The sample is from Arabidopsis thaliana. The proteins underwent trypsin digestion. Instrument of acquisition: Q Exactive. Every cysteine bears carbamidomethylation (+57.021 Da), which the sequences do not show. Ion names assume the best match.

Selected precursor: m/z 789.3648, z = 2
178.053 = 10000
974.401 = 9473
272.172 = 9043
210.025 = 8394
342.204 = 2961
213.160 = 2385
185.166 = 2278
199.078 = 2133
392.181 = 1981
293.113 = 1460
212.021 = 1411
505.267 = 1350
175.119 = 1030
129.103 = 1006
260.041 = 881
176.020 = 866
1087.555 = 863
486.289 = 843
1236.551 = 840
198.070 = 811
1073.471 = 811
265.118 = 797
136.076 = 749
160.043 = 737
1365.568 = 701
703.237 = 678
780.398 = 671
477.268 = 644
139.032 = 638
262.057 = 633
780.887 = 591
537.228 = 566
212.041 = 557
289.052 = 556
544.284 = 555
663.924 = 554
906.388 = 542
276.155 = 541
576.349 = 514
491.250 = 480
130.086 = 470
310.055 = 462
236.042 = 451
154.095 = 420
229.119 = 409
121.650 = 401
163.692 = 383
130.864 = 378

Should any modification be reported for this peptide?
No reportable modification.

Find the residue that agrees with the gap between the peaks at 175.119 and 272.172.
A residue mass of 97.053, that of proline (P), matches the observed gap of 97.053.

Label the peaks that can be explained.
136.076 is immonium Y, 175.119 is y1, 185.166 is a2, 213.160 is b2, 229.119 is int VE, 265.118 is int EY-CO, 272.172 is y2, 293.113 is int EY, 342.204 is b3, 392.181 is int VEY, 477.268 is a4, 491.250 is int VEYV, 505.267 is b4, 703.237 is int PENSCD, 974.401 is y8, 1073.471 is y9, 1365.568 is y11

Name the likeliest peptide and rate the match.
IVEYVPENSCDPR (0.99)

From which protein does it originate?
Acetyl-CoA carboxylase 1 (ACC1, Q38970), residues 1839 to 1851 (not unique: other genes encoding it, 3).

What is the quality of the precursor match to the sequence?
The theoretical value, m/z 789.3669, yields a relative error of -2.6 ppm.

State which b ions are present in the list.
b2, b3 and b4.